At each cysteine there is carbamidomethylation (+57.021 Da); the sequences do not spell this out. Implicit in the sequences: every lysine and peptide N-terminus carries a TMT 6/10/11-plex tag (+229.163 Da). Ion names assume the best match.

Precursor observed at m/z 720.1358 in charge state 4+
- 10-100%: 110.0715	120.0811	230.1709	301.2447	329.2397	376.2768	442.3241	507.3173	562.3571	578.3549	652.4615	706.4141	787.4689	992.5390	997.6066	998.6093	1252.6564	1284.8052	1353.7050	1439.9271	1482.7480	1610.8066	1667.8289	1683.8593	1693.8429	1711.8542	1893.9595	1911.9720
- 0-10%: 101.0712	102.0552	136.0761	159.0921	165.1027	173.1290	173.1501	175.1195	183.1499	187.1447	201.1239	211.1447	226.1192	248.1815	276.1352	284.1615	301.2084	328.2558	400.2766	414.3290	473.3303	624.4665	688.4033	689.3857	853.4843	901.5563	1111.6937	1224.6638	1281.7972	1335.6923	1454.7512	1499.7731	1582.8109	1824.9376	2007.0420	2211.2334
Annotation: 376.28 -> y1+ +K, 507.32 -> y2+ +M, 578.35 -> y3+ +A, 706.41 -> y4+ +Q, 853.48 -> y5+ +F, 301.21 -> b1+ +A, 400.28 -> b2+ +V, 992.54 -> b7+, 1252.66 -> b9+ +PY, 1353.71 -> b10+ +T, 1482.75 -> b11+ +E, 1610.81 -> b12+ +Q, 1711.85 -> b13+ +T, 1824.94 -> b14+ +I, 1911.97 -> b15+ +S, 688.40 -> y4-H2O+, 689.39 -> y4-NH3+, 1335.69 -> b10-H2O+, 1693.84 -> b13-H2O+, 1893.96 -> b15-H2O+, 2007.04 -> b16-H2O+, 473.33 -> a3+, 1224.66 -> a9+, 1454.75 -> a11+, 1582.81 -> a12+, 1683.86 -> a13+, 173.13 -> internal VT-CO, 201.12 -> internal VT, 276.14 -> internal FQ, 101.07 -> Imm-Q, 102.06 -> Imm-E, 120.08 -> Imm-F, 136.08 -> Imm-Y, 230.17 -> cleaved tag
Possible identities:
  AVTGYRDPYTEQTISLFQAMK (confidence 0.99)
Modifications: only the fixed ones
Precursor mass error: -0.2 ppm
Species: Homo sapiens
Observed mass: 2876.514 Da
Order not fixed by the main ion series: T3-D7, P8-Y9

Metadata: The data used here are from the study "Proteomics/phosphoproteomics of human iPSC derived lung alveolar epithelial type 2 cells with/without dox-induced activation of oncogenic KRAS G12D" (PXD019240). Sample origin: Homo sapiens. Peptides were generated by digestion with trypsin. Tandem mass spectra were obtained on Q Exactive HF-X. Note that fragments of known charge are reported as if singly charged.